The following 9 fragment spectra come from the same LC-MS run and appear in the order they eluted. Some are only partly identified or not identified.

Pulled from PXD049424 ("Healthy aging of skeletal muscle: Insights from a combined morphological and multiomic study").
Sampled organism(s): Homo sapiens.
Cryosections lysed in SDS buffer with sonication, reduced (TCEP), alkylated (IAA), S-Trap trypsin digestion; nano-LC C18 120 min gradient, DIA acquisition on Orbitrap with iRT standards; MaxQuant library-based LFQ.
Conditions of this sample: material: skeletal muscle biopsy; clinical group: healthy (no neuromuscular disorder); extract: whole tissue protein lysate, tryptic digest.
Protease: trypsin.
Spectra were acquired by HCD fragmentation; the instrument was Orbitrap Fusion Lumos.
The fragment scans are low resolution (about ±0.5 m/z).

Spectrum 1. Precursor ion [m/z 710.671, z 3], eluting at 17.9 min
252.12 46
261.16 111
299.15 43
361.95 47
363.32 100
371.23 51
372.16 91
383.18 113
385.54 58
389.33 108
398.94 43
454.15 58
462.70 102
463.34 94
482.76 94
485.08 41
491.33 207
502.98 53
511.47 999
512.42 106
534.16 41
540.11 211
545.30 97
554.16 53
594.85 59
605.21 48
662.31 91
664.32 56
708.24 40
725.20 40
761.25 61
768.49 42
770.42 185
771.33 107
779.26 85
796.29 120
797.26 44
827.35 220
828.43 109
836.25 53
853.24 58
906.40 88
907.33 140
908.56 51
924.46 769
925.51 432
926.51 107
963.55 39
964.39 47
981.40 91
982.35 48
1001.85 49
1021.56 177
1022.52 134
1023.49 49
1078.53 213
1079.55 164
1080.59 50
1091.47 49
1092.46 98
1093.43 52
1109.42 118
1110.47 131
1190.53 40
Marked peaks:
ion	m/z
y3	261.16
b4	299.15
y4-18	371.23
y4-17	372.16
y4	389.33
b11(2+) or y10(2+)	462.70
y11(2+)	511.47
y12(2+)	540.11
y6	545.30
b8-18	664.32
y8	770.42
y8 M+1	771.33
b9-17	779.26
b9	796.29
b9 M+1	797.26
y9	827.35
y9 M+1	828.43
b10-17	836.25
b10	853.24
b11-18 or y10-18	906.40
y10	924.46
y10 M+1	925.51
y11	1021.56
y11 M+1	1022.52
y12	1078.53
y12 M+1	1079.55
b13-18	1091.47
b13-17	1092.46
b13-17 M+1	1093.43
b13	1109.42
Proposed peptide: GAP[Oxidation]GPDGNNGAQGPPGPQGVQGGK
Confidence: 0.50

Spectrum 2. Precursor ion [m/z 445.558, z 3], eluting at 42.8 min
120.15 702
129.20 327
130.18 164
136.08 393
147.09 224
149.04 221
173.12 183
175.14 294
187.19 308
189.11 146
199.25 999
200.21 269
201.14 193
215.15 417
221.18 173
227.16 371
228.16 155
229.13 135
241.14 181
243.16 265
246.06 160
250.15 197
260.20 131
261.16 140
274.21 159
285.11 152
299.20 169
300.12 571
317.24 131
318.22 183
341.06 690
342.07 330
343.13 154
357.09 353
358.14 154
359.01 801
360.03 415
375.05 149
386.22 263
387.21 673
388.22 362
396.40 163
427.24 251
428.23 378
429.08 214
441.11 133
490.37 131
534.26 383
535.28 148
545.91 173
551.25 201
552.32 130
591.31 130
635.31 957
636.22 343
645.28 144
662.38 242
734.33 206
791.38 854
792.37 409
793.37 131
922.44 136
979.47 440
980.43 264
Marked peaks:
ion	m/z
imm(F)	120.15
y1-18	129.20
y1	147.09
a2	199.25
b2	227.16
y2	250.15
y5(2+)	318.22
y3	387.21
y7(2+)	396.40
y9(2+)	490.37
y4	534.26
y4 M+1	535.28
y10-18(2+)	545.91
y5	635.31
y5 M+1	636.22
y6	734.33
y7	791.38
y7 M+1	792.37
y8	922.44
y9	979.47
y9 M+1	980.43
Proposed peptide: ILEGMGVTFHCK
Confidence: 0.99
Mods: none; Calculated monoisotopic mass: 1333.6523 Da; Share of listed intensity explained: 44%; Backbone bonds with an ion: 10 of 11

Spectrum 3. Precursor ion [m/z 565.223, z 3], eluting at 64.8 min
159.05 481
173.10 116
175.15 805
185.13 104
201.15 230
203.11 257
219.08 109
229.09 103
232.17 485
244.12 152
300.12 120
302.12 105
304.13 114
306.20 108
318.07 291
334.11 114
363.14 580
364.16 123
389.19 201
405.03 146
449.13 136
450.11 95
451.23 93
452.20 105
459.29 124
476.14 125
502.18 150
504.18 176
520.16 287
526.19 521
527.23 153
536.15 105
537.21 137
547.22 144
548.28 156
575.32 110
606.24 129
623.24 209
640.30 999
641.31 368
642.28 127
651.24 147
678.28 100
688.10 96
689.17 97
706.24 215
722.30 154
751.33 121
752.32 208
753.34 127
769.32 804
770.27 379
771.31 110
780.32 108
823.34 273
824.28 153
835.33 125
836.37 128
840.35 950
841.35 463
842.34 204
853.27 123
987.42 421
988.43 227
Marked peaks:
ion	m/z
imm(W)	159.05
y1	175.15
b2	203.11
y2	232.17
b3-18	300.12
b3	318.07
y3	363.14
y3 M+1	364.16
b5-18	502.18
b5	520.16
y4	526.19
y5-18	623.24
y5	641.31
y5 M+1	642.28
a6	678.28
b6	706.24
y6-18	752.32
y6-18 M+1	753.34
y6	770.27
y6 M+1	771.31
b7-18	835.33
b7	853.27
Proposed peptide: AMDSDWFAEN[Deamidated]YMGR
Confidence: 0.95
Mods: deamidation on N10; Calculated monoisotopic mass: 1692.6548 Da; Share of listed intensity explained: 41%; Backbone bonds with an ion: 11 of 13

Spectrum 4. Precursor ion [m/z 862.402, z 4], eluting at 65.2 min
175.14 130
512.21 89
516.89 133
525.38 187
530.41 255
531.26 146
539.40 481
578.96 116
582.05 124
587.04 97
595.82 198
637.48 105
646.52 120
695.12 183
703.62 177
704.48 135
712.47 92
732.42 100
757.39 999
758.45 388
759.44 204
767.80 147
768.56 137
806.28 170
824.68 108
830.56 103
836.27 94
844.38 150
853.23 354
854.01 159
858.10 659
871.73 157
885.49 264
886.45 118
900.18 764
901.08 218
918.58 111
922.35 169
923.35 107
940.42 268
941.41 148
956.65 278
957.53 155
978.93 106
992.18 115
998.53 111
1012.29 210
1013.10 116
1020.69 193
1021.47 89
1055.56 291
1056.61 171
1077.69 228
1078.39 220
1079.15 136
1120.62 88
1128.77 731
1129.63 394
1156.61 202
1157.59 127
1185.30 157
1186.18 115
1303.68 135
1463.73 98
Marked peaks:
ion	m/z
y1	175.14
b5	512.21
y4	531.26
b9(2+)	539.40
y10(2+)	578.96
b10(2+)	595.82
b11(2+)	646.52
y12(2+)	732.42
y6	757.39
y6 M+1	758.45
b15-18(2+)	844.38
b15(2+)	853.23
p-18(4+)	858.10
y14(2+)	871.73
y7	885.49
y7 M+1	886.45
y15(2+)	900.18
b8-18	922.35
b8	940.42
b8 M+1	941.41
y16(2+)	956.65
y8	998.53
y9	1055.56
y9 M+1	1056.61
y18(2+)	1078.39
y19(2+)	1128.77
y10	1156.61
y10 M+1	1157.59
y11	1303.68
y12	1463.73
Proposed peptide: EGSTHNWQHITDQ[Deamidated]IGMFC[Carbamidomethyl]FTGLKPEQVER
Confidence: 0.50
Runners-up: EGSTHNWQHITDQIGMFC[Carbamidomethyl]FTGLKPEQVER with an M+1 precursor, 0.20; EGSTHNWQ[Deamidated]HITDQIGMFC[Carbamidomethyl]FTGLKPEQVER, 0.15; EGSTHN[Deamidated]WQHITDQIGMFC[Carbamidomethyl]FTGLKPEQVER, 0.10

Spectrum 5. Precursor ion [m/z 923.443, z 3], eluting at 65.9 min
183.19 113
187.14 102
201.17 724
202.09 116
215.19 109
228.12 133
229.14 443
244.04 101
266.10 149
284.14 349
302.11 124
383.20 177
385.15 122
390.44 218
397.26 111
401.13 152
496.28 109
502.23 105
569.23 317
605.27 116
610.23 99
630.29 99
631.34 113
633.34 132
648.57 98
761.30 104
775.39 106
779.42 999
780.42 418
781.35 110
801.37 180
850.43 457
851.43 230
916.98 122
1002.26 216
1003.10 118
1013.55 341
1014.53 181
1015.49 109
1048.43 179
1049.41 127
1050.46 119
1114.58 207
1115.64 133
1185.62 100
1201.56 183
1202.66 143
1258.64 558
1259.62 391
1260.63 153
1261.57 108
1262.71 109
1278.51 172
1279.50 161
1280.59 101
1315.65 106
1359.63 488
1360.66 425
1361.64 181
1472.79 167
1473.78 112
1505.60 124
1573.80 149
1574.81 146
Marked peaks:
ion	m/z
a2	201.17
b2	229.14
y2-18	266.10
y2	284.14
y3	383.20
y7(2+)	390.44
b4	401.13
b5	502.23
y5	569.23
b6	605.27
b15-18(2+)	775.39
y7	779.42
y7 M+1	780.42
y8	850.43
y8 M+1	851.43
y9	1013.55
y9 M+1	1014.53
b10	1048.43
b10 M+1	1049.41
y10	1114.58
y10 M+1	1115.64
y11	1201.56
y11 M+1	1202.66
y12	1258.64
y12 M+1	1259.62
b12-18	1278.51
y13	1359.63
y13 M+1	1360.66
y14	1472.79
y14 M+1	1473.78
y15	1573.80
y15 M+1	1574.81
Proposed peptide: VEGDTCSLNEFTITGSTYAPIGEVHK
Confidence: 0.99
Mods: none; Calculated monoisotopic mass: 2767.3011 Da; Share of listed intensity explained: 70%; Backbone bonds with an ion: 17 of 25

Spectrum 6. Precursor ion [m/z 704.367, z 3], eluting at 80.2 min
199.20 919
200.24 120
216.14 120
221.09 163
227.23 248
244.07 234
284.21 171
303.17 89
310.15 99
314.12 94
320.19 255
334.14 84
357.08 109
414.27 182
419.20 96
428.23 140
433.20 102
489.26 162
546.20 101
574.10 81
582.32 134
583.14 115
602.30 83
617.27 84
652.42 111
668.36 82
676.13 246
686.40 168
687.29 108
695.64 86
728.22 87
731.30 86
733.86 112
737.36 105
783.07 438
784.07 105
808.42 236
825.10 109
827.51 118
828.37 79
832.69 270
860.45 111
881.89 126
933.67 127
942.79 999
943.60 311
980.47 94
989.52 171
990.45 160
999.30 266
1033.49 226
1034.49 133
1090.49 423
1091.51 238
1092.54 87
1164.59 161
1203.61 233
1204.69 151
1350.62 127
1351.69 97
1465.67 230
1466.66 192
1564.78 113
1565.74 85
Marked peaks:
ion	m/z
a2	199.20
b2	227.23
b3	284.21
y2	303.17
y3	489.26
b5 or y8(2+)	546.20
y9(2+)	602.30
y4	617.27
y10(2+)	676.13
y5	731.30
y11(2+)	733.86
y12(2+)	783.07
y13(2+)	832.69
y6	860.45
y15(2+)	942.79
y7	989.52
y16(2+)	999.30
y8	1090.49
y8 M+1	1091.51
y9	1203.61
y9 M+1	1204.69
y10	1350.62
y10 M+1	1351.69
y11	1465.67
y11 M+1	1466.66
y12	1564.78
y12 M+1	1565.74
Proposed peptide: IIGYVVDFLTEENKWQR with an M+1 precursor
Confidence: 0.45

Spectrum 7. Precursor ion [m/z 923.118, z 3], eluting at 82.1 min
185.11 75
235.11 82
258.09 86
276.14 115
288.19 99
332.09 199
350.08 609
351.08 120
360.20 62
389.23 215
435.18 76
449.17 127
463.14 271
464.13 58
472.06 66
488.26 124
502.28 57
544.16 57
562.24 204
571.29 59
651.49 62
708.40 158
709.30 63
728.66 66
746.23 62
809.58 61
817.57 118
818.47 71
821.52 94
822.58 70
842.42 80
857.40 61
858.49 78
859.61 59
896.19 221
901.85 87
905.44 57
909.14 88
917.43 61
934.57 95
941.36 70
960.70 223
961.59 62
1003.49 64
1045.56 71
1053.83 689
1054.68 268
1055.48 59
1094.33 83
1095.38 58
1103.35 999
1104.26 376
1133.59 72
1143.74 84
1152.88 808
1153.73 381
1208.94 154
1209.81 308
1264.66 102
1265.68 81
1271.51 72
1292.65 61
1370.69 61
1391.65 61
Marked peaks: no assignments
Proposed peptide: unidentified

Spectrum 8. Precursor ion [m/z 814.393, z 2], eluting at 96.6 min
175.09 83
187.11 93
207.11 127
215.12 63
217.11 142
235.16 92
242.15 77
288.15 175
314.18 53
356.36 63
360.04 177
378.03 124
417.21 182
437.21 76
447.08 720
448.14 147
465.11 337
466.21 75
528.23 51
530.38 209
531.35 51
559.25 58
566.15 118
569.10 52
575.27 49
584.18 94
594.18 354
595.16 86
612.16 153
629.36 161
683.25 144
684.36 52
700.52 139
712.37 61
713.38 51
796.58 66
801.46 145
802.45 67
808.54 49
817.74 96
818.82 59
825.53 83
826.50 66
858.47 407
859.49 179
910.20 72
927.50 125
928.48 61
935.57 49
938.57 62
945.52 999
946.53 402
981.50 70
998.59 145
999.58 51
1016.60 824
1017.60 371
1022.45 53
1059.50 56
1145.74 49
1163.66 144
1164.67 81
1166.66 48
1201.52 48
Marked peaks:
ion	m/z
y1	175.09
y2	288.15
b3-18	360.04
b3	378.03
y3	417.21
a4	437.21
b4-18	447.08
b4-18 M+1	448.14
b4	465.11
b4 M+1	466.21
y4	530.38
y4 M+1	531.35
a5	584.18
b5-18	594.18
b5-18 M+1	595.16
b5	612.16
y5	629.36
b6	683.25
b6 M+1	684.36
y6	700.52
y7	801.46
y7 M+1	802.45
y8	858.47
y8 M+1	859.49
y9-18	927.50
y9	945.52
y9 M+1	946.53
b10-18	981.50
y10-18	998.59
y10	1016.60
y10 M+1	1017.60
y11-18	1145.74
y11	1163.66
y11 M+1	1164.67
Proposed peptide: C[Pyro-carbamidomethyl]SFSFASGTAVLELR
Confidence: 0.70

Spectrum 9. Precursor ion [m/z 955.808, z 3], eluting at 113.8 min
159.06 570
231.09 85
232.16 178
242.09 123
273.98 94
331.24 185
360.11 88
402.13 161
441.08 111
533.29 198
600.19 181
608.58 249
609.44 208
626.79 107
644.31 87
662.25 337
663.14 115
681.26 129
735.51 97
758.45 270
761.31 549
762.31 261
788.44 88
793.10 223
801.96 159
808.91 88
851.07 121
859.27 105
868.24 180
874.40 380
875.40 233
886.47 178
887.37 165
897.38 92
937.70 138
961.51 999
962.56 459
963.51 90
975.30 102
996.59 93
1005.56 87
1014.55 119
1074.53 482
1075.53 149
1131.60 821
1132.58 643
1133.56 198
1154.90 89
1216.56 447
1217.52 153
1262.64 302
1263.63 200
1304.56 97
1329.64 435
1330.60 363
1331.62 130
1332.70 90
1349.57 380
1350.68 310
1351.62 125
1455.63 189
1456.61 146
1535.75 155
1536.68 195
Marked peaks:
ion	m/z
imm(W)	159.06
y2	232.16
b2	242.09
y3	331.24
y4	402.13
y5	533.29
y6-18	644.31
y6	662.25
y6 M+1	663.14
b13(2+)	758.45
y7	761.31
y7 M+1	762.31
b14-18(2+)	793.10
b14(2+)	801.96
y8	874.40
y8 M+1	875.40
b8	886.47
y9	961.51
y9 M+1	962.56
b9	1014.55
y10	1074.53
y10 M+1	1075.53
y11	1131.60
y11 M+1	1132.58
b11	1216.56
b11 M+1	1217.52
y12	1262.64
y12 M+1	1263.63
b12	1329.64
b12 M+1	1330.60
y13	1349.57
y13 M+1	1350.68
y14	1535.75
Proposed peptide: LQGTHYSVQSDIWSMGLSLVEMAVGR with an M+1 precursor
Confidence: 0.90
Mods: none; Calculated monoisotopic mass: 2863.3997 Da; Share of listed intensity explained: 73%; Backbone bonds with an ion: 17 of 25